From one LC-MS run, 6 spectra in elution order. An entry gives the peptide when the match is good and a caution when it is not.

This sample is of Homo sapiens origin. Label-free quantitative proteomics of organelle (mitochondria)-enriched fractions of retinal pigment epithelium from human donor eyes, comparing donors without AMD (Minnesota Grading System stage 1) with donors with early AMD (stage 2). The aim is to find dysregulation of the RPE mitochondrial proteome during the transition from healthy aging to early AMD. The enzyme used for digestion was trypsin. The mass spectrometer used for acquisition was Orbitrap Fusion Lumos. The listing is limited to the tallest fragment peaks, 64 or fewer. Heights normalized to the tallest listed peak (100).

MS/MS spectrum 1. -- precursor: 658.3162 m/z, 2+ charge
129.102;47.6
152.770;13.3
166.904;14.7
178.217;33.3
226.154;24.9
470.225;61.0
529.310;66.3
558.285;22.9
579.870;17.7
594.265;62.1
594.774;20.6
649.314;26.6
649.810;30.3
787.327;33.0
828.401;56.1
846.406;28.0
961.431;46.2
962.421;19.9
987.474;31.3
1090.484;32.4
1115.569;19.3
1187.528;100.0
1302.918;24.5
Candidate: KPEDW[+15.9949]DERPK (confidence 75%)
Fragment ions: 529.310 is y(4) | 846.406 is y(6) | 961.431 is y(7) | 1090.484 is y(8) | 1187.528 is y(9) | 594.265 is y(9)²⁺ | 226.154 is b(2) | 470.225 is b(4) | 787.327 is b(6) | 129.102 is y(1)-H2O | 828.401 is y(6)-H2O | 649.314 is prec-H2O²⁺ | 649.810 is prec-NH3²⁺

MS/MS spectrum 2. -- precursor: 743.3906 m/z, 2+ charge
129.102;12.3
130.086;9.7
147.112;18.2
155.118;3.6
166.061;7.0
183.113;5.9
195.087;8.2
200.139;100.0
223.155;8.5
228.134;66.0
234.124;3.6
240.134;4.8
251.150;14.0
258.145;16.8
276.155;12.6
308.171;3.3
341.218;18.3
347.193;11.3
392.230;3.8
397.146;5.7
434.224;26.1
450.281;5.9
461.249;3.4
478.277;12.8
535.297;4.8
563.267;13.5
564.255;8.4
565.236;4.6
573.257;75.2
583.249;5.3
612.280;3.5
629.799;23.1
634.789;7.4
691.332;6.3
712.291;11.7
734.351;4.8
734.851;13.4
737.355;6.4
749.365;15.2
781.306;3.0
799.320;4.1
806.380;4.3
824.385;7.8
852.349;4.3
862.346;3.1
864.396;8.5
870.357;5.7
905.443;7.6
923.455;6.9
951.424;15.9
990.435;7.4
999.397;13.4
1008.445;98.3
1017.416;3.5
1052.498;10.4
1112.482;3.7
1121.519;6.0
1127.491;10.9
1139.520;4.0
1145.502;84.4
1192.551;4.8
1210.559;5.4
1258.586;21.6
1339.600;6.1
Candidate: NIIHGSDSVKSAEK as its M+1 isotope (confidence 99%)
Molecular formula: C62H105N19O23
Bonds covered: 11 of 13
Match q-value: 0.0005
Fragment ions: 147.112 is y(1) | 276.155 is y(2) | 347.193 is y(3) | 434.224 is y(4) | 228.134 is b(2) | 341.218 is b(3) | 478.277 is b(4) | 535.297 is b(5) | 737.355 is b(7) | 824.385 is b(8) | 923.455 is b(9) | 129.102 is y(1)-H2O | 130.086 is y(1)-NH3 | 258.145 is y(2)-H2O | 461.249 is b(4)-NH3 | 806.380 is b(8)-H2O | 905.443 is b(9)-H2O | 200.139 is a(2) | 450.281 is a(4) | 308.171 is internal IHG | 397.146 is internal HGSD

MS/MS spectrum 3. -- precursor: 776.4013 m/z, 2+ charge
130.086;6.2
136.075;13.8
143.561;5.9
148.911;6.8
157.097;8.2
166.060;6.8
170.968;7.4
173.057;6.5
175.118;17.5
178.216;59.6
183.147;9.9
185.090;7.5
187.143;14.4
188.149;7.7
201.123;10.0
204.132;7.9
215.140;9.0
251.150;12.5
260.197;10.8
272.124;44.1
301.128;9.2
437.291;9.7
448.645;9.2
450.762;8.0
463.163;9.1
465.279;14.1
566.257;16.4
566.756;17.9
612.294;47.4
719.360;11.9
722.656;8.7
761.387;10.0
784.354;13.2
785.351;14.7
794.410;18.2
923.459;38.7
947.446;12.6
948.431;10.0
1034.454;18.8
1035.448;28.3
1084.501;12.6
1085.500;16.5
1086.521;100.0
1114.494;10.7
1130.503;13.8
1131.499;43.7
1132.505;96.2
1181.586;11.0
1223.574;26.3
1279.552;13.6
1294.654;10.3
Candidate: LTIHYENGFTISR as its M+1 isotope (confidence 99%)
Molecular formula: C70H107N19O21
Bonds covered: 7 of 12
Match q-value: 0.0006
Fragment ions: 175.118 is y(1) | 794.410 is y(7) | 923.459 is y(8) | 1086.521 is y(9) | 1223.574 is y(10) | 612.294 is y(10)²⁺ | 719.360 is y(12)²⁺ | 215.140 is b(2) | 465.279 is b(4) | 187.143 is a(2) | 136.075 is Imm-Y

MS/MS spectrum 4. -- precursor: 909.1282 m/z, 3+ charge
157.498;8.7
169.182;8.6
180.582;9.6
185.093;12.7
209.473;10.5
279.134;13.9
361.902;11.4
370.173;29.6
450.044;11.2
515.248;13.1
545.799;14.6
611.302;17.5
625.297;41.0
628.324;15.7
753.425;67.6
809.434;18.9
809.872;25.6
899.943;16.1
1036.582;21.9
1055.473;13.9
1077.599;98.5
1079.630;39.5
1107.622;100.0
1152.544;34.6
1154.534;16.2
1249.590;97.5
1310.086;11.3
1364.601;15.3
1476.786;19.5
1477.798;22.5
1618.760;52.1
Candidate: RKPADLQNLAPGTNPPFMTFD[-18.0106]GEVK (confidence 25%) / RKPADLQNLAPGTNPPFMT[-18.0106]FDGEVK (confidence 10%)
The doubt is over which residue is modified.
Fragment ions under the best match: 1055.473 is y(9) | 1152.544 is y(10) | 1249.590 is y(11) | 625.297 is y(11)²⁺ | 1618.760 is y(15) | 809.872 is y(15)²⁺ | 1036.582 is b(9) | 1107.622 is b(10) | 1476.786 is b(14) | 545.799 is b(10)-NH3²⁺ | 1079.630 is a(10) | 370.173 is internal PGTN | 1477.798 is b(14) M+1

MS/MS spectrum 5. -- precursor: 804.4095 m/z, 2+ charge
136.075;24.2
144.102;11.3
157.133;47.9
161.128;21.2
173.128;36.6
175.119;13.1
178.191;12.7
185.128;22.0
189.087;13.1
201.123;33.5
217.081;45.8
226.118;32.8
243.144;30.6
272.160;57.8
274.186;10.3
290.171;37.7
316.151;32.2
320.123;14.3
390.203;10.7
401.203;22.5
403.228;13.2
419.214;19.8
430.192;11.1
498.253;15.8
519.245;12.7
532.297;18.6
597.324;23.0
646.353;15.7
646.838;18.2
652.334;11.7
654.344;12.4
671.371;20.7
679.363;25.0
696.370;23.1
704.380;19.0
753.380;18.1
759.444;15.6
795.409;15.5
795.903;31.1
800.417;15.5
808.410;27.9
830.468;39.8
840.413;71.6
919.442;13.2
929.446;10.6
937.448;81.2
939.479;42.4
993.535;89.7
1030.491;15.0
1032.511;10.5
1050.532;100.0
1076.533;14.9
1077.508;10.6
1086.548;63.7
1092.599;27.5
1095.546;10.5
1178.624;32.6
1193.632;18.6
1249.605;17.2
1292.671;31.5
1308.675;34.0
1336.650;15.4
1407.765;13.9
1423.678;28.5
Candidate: TDVNKIEEFLEEK[+14.0157] (confidence 85%)
Molecular formula: C71H114N16O26
Bonds covered: 11 of 12
Fragment ions: 161.128 is y(1) | 290.171 is y(2) | 419.214 is y(3) | 532.297 is y(4) | 679.363 is y(5) | 808.410 is y(6) | 937.448 is y(7) | 1050.532 is y(8) | 1178.624 is y(9) | 1292.671 is y(10) | 646.838 is y(10)²⁺ | 696.370 is y(11)²⁺ | 217.081 is b(2) | 316.151 is b(3) | 430.192 is b(4) | 671.371 is b(6) | 800.417 is b(7) | 929.446 is b(8) | 1076.533 is b(9) | 144.102 is y(1)-NH3 | 272.160 is y(2)-H2O | 401.203 is y(3)-H2O | 919.442 is y(7)-H2O | 1032.511 is y(8)-H2O | 654.344 is b(6)-NH3 | 189.087 is a(2) | 795.409 is prec-H2O²⁺ | 795.903 is prec-NH3²⁺ | 243.144 is internal NK | 390.203 is internal EFL | 519.245 is internal IEEF

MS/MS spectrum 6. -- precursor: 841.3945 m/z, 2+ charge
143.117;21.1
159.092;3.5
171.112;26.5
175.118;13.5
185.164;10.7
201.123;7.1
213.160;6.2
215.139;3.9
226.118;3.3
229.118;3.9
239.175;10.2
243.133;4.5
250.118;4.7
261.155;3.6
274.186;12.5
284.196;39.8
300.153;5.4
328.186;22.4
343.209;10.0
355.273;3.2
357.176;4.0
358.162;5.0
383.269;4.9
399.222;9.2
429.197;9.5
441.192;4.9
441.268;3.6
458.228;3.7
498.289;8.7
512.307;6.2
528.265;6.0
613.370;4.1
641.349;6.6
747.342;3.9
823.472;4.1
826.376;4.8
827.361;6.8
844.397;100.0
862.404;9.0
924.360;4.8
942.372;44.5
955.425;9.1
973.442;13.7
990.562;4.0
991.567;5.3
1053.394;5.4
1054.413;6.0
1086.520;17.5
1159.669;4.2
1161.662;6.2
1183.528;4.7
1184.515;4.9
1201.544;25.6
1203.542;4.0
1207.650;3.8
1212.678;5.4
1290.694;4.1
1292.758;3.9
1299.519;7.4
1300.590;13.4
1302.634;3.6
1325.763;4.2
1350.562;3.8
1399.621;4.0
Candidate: AVLVDLEPGTMDS[+79.9663]VR (confidence 98%)
Molecular formula: C68H117N18O27PS
Bonds covered: 8 of 14
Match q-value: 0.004
Fragment ions: 175.118 is y(1) | 274.186 is y(2) | 441.192 is y(3) | 942.372 is y(8) | 1184.515 is y(10) | 1299.519 is y(11) | 171.112 is b(2) | 284.196 is b(3) | 383.269 is b(4) | 498.289 is b(5) | 343.209 is y(3)-H3PO4 | 458.228 is y(4)-H3PO4 | 747.342 is y(7)-H3PO4 | 844.397 is y(8)-H3PO4 | 924.360 is y(8)-H2O | 973.442 is y(9)-H3PO4 | 1053.394 is y(9)-H2O | 1086.520 is y(10)-H3PO4 | 1201.544 is y(11)-H3PO4 | 143.117 is a(2) | 185.164 is internal VL-CO | 201.123 is internal DL-CO | 213.160 is internal VL | 215.139 is internal LE-CO | 229.118 is internal DL | 243.133 is internal LE | 328.186 is internal LVD | 358.162 is internal DLE | 441.268 is internal LVDL